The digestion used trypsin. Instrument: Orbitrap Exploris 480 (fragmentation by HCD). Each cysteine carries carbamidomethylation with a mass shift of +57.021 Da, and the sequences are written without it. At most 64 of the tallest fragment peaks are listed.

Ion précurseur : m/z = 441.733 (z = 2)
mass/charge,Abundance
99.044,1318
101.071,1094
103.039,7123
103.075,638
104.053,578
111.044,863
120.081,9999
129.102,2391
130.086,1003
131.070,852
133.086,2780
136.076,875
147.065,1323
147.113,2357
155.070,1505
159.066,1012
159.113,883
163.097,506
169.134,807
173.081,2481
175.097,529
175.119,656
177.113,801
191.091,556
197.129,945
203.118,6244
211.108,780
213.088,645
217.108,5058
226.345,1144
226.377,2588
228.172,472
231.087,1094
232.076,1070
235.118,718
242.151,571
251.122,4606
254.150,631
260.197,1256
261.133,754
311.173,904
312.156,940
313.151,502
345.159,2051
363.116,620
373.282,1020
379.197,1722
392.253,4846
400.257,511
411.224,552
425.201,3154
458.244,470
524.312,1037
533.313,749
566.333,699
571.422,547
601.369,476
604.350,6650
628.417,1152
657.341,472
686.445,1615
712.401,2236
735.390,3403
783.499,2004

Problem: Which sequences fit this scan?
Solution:
- FMACLLK (0.99)

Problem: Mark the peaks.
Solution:
120.081  F immonium
604.350  y5+
251.122  a2+
735.390  y6+
129.102  y1-H2O+
147.113  y1+
345.159  internal ACL
260.197  y2+
373.282  y3+
130.086  y1-NH3+
533.313  y4+
363.116  internal MAC
104.053  M immonium
458.244  internal ACLL

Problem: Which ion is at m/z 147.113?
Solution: mz=147.113; ion=y1+; description=the last residue (K), charge 1+

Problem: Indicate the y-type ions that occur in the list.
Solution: y1, y2, y3, y4, y5 and y6.

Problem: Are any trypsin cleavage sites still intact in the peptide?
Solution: Count: 0.

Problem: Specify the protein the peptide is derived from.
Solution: DENN domain-containing protein 4B (DENND4B, O75064), residues 573 to 579.